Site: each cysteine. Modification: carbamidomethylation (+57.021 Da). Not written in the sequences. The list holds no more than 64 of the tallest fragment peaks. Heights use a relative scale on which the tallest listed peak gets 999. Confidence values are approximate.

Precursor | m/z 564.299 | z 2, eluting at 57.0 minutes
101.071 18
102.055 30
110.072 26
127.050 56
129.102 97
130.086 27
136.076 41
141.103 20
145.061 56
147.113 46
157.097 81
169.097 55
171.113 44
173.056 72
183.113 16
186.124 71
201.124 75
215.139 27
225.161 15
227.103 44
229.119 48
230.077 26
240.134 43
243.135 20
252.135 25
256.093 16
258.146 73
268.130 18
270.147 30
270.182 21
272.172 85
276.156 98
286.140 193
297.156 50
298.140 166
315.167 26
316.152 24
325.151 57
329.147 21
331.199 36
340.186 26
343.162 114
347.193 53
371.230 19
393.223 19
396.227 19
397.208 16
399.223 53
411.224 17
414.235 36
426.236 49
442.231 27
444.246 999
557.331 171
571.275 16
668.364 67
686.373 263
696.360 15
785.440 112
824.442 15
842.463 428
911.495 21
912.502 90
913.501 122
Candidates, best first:
- GDLGVEIPAEK (99%)
Modified residues: none | Chemical formula: C49H82N12O18 | Theoretical neutral mass: 1126.5870 Da | Cleavages seen: 9 of 10 | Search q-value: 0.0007 | Residues whose order the peaks leave open: G1-D2
Matched peaks: 147.113 is y1, 276.156 is y2, 347.193 is y3, 444.246 is y4, 557.331 is y5, 686.373 is y6, 785.440 is y7, 393.223 is y7(2+), 842.463 is y8, 173.056 is b2, 286.140 is b3, 343.162 is b4, 442.231 is b5, 571.275 is b6, 129.102 is y1-18, 130.086 is y1-17, 426.236 is y4-18, 668.364 is y6-18, 268.130 is b3-18, 325.151 is b4-18, 145.061 is a2, 258.146 is a3, 315.167 is a4, 414.235 is a5, 141.103 is int PA-28, 157.097 is int GV, 169.097 is int PA, 171.113 is int LG, 201.124 is int DL-28, 215.139 is int EI-28, 229.119 is int DL, 243.135 is int EI, 270.182 is int LGV, 298.140 is int PAE, 340.186 is int EIP, 399.223 is int LGVE, 411.224 is int EIPA, 102.055 is imm E

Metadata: Sample conditions: organism: Blastocrithidia nonstop; strain: p57; material: cells; extract: tryptic peptides (FASP). Digestion of the proteins employed trypsin. Instrument: LTQ Orbitrap Elite; fragmentation: HCD.